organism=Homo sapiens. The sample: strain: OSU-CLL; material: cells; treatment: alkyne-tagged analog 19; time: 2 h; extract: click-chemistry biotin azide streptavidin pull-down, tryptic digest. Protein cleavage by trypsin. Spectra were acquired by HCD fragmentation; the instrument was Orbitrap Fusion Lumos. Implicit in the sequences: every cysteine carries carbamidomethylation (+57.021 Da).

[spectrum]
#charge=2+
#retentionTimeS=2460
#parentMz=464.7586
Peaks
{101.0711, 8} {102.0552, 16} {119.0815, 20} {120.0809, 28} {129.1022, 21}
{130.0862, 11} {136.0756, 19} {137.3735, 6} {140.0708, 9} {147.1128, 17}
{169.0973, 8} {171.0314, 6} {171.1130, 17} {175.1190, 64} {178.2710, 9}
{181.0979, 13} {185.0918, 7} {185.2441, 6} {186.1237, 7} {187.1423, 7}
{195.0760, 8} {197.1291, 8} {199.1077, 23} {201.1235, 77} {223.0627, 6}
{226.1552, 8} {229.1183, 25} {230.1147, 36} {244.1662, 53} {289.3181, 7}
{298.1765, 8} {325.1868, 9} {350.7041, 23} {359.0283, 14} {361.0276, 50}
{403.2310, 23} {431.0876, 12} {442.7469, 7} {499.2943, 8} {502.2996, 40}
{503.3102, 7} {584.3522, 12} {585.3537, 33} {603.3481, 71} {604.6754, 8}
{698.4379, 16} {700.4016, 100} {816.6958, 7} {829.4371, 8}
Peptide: VEPTVLDR (prob. 99%)
Molecular formula: C40H69N11O14 | Calculated mass: 927.5025 Da | Precursor mass error: +0.1 ppm | Cleavages seen: 6 of 7 | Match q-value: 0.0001 | Organism: Homo sapiens | Measured neutral mass: 927.503 Da | Residues the ladder does not order: L6-D7
Identified fragments:
* 700.4016 = y6
* 201.1235 = a2
* 603.3481 = y5
* 175.1190 = y1
* 502.2996 = y4
* 229.1183 = b2
* 350.7041 = y6²⁺
* 199.1077 = PT internal
* 403.2310 = y3
* 171.1130 = PT-CO internal
* 102.0552 = imm. E
* 181.0979 = PT-H2O internal
* 298.1765 = a3
* 829.4371 = y7